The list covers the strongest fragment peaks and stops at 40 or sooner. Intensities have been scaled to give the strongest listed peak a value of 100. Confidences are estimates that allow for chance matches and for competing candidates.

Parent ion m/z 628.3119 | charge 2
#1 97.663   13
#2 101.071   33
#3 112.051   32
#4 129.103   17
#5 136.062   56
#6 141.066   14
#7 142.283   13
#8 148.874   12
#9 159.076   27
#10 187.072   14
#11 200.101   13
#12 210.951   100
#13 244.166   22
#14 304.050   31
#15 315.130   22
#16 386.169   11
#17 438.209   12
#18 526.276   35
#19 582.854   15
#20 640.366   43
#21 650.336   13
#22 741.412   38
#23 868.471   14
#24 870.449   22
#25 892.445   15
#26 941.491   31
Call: GEQAETPVEAPK
Confidence: very strong, 99%
Mods: none
Chemical formula: C53H86N14O21
Bond coverage: 6 of 11
Protein: Ubiquitin interaction motif family protein (TGME49_223960, A0A125YXU8)
Protein positions: 323-334
What each peak is:
640.366	y6
741.412	y7
526.276	y10-H2O++
101.071	immonium Q
941.491	y9
159.076	a2
315.130	b3
870.449	y8
244.166	y2
129.103	y1-H2O
187.072	b2
386.169	b4

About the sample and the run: The sample originates from Toxoplasma gondii. The study characterizes a predicted protein phosphatase 2A complex (PP2A-2) and Daughter Cell Scaffold proteins needed for cytokinetic abscission in Toxoplasma gondii tachyzoites. Co-immunoprecipitation of epitope-tagged PP2A-A2 (myc) and PP2A-C2 (Ty) from conditional knockdown strains, with the parental DiCre strain as control, was analysed by mass spectrometry to find interacting partners, in one biological replicate; the soluble input fraction was also analysed. The enzyme used for digestion was trypsin. The measurements were made on Q Exactive HF.